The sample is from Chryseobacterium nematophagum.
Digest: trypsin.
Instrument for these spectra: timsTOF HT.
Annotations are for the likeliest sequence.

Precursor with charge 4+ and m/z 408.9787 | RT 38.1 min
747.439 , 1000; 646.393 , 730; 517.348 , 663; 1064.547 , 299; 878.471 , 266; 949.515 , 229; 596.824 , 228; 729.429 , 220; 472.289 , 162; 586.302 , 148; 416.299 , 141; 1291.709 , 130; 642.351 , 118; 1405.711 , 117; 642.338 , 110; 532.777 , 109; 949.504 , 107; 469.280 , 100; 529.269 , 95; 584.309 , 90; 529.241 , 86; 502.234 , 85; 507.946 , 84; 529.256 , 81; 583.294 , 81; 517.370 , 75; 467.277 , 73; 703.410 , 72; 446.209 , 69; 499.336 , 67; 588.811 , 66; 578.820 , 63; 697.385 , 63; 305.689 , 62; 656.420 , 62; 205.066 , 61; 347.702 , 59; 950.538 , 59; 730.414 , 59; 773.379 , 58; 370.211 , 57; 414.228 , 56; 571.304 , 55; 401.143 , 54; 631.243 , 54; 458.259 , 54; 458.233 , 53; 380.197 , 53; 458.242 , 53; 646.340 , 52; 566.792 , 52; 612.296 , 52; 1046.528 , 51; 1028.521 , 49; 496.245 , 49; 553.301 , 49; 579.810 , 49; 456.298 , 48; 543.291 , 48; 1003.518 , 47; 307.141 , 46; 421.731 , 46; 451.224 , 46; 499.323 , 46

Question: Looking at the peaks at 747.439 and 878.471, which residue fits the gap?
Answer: The separation is 131.032, consistent with methionine (M) at residue mass 131.040.

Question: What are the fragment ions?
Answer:
- 416.299: y3
- 517.348: y4
- 646.393: y5
- 747.439: y6
- 878.471: y7
- 949.515: y8
- 1064.547: y9
- 532.777: y9 2+
- 596.824: y10 2+
- 1291.709: y11
- 499.336: y4-H2O
- 729.429: y6-H2O
- 730.414: y6-NH3
- 1046.528: y9-H2O
- 446.209: internal KDAM

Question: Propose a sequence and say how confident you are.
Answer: ILDVKDAMTETLKR
Certainty: confident
Other candidates: n/a

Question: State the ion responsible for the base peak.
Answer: What appears at m/z 747.439 is y6, namely the last 6 residues (TETLKR), charge 1+.